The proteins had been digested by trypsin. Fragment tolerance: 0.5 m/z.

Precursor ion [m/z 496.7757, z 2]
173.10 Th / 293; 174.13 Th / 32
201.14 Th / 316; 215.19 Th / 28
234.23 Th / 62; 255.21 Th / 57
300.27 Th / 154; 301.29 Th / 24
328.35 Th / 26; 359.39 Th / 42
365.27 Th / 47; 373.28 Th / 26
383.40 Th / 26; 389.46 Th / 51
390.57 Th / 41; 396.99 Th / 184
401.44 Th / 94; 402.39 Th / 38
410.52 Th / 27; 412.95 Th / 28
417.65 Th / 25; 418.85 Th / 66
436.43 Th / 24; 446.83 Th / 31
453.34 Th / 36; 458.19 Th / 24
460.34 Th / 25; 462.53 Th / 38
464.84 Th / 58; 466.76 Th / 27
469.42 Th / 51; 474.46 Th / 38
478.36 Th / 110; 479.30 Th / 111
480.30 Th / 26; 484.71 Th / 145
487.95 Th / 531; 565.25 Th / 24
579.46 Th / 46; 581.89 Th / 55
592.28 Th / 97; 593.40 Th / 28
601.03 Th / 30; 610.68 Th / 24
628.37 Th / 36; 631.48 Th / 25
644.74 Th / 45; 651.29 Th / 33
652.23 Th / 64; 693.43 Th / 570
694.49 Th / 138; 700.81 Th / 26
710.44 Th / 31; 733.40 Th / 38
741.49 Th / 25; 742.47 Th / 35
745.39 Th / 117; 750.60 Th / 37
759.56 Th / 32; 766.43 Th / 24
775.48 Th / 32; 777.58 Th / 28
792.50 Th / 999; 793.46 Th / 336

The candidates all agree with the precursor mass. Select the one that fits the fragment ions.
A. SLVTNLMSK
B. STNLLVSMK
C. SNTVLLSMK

A - SLVTNLMSK. b and y ions that find a matching peak: 13 for A, 4 for B and 5 for C.

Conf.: near certain
Labelled peaks:
a2: 173.10
b2: 201.14
y2: 234.23
b3: 300.27
y3: 365.27
b4-H2O: 383.40
y7 2+: 396.99
b4: 401.44
y4-H2O: 460.34
y4: 478.36
precursor-H2O 2+: 487.95
y5: 592.28
y5 M+1: 593.40
b6: 628.37
y6: 693.43
y6 M+1: 694.49
b7-H2O: 741.49
b7-NH3: 742.47
b7: 759.56
y7-NH3: 775.48
y7: 792.50
y7 M+1: 793.46